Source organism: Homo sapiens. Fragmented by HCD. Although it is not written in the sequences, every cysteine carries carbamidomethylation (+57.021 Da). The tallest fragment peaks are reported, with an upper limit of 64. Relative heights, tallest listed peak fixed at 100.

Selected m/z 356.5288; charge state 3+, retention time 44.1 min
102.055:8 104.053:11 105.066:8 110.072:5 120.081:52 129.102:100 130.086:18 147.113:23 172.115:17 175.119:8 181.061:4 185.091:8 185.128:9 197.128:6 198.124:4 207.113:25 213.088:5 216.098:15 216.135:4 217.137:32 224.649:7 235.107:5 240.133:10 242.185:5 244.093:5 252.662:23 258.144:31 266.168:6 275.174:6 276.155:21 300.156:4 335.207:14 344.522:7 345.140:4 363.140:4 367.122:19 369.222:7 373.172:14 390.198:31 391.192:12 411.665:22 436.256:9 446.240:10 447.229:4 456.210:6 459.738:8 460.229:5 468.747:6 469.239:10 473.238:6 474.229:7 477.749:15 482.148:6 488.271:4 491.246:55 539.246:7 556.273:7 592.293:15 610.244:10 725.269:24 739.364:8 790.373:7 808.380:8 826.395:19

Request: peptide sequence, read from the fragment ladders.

The precursor has m/z 356.5288 and charge 3+, which gives a neutral mass of 1066.565 Da.

y ladder, read from the C-terminal end, beginning with water plus a proton (19.018):
y1 147.113: +128.095 = K
y2 276.155: +129.042 = E
y3 390.198: +114.043 = N
y4 491.246: +101.048 = T
y5 592.293: +101.047 = T
y6 739.364: +147.071 = F
y7 826.395: +87.031 = S
From: last y ion; to: whole peptide (MH+); difference: 241.18 = a gap that could be K + L/I

Reading, N- to C-terminus: <gap 241.18>SFTTNEK (unresolved stretches are given as masses).

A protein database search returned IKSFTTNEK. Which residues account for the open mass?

241.18: IK, 241.179 by calculation
Total: 1066.566 Da calculated, 1066.565 Da from the precursor.

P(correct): 99%
Fragment matches: 129.10 [y1-H2O]; 491.25 [y4]; 120.08 [imm(F)]; 258.14 [y2-H2O]; 390.20 [y3]; 147.11 [y1]; 276.16 [y2]; 826.40 [y7]; 130.09 [y1-NH3]; 477.75 [y8²⁺]; 592.29 [y5]; 373.17 [y3-NH3]; 469.24 [y8-NH3²⁺]; 739.36 [y6]; 102.06 [imm(E)]; 808.38 [y7-H2O]; 473.24 [y4-H2O]; 468.75 [y8-H2O²⁺]; 242.19 [b2]; 345.14 [internal-TNE]